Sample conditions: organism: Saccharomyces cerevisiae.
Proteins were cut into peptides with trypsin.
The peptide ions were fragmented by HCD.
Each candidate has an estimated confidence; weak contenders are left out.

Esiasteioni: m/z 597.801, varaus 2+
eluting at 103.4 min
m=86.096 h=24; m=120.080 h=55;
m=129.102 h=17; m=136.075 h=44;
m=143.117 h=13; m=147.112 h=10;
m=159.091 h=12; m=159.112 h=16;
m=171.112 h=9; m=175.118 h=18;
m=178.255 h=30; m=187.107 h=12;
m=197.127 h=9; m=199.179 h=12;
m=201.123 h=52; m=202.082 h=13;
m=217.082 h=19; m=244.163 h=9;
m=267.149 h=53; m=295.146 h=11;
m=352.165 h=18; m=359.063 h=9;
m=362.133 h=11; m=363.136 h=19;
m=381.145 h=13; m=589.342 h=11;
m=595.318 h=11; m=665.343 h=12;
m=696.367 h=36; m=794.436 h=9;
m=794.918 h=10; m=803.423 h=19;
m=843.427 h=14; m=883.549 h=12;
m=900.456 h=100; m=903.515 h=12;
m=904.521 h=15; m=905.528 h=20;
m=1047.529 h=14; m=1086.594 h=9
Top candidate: FFGFTSSFVR 99%
Modifications: none; Elemental formula: C59H79N13O14; Calculated monoisotopic mass: 1193.5869 Da; Observed mass: 1193.587 Da; Order not shown by the fragments: S6-V9
Identified fragments: 120.080 -> immonium F; 175.118 -> y1; 267.149 -> a2; 295.146 -> b2; 352.165 -> b3; 595.318 -> y5; 696.367 -> y6; 843.427 -> y7; 900.456 -> y8; 1047.529 -> y9